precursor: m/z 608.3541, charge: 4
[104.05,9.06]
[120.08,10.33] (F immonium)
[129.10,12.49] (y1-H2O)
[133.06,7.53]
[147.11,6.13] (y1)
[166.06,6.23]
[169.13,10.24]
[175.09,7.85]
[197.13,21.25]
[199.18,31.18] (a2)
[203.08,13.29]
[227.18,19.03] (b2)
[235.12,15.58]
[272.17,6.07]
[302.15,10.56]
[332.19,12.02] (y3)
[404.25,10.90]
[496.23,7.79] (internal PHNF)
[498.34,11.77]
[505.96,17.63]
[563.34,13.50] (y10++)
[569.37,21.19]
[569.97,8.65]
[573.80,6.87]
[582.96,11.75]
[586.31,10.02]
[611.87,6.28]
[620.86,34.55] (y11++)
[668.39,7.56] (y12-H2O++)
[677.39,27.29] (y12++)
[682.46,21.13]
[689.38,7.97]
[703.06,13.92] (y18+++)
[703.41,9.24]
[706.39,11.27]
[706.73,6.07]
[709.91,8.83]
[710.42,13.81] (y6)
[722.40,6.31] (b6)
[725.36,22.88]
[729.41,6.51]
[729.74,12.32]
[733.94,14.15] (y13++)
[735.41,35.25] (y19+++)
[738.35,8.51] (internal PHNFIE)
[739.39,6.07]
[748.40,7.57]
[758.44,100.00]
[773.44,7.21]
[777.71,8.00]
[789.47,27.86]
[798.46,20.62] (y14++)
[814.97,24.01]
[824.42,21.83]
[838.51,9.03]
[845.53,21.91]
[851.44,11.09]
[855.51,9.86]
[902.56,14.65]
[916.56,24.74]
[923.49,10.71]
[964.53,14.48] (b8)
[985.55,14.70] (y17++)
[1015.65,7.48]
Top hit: ILPHNFIELIDSSIKHLKGQK, 99%
Formula: C112H184N30O30
Error: +3.2 ppm
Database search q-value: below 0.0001
Protein match: DNA topoisomerase (ATP-hydrolyzing) (Celly_2984, F0RCR9)
Precursor neutral mass: 2429.387 Da
Order taken from the database: N5-F6, S12-K15, H16-K18, G19-Q20
Further peaks fit a co-eluting peptide: NRPIEDVVISTIEIVK, charge 3, m/z 609.02; its peaks: b6 725.36, y7 789.47, b7 824.42, y8 902.56, b8 923.49

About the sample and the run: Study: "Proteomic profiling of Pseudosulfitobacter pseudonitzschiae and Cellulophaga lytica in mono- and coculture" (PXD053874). Species in the dataset: Cellulophaga lytica and Pseudosulfitobacter pseudonitzschiae. Sample details: material: cells from agar colonies; medium: RMAR agar (1.2% agar). The digesting enzyme was trypsin. Instrument and fragmentation method: Orbitrap Exploris 480, HCD.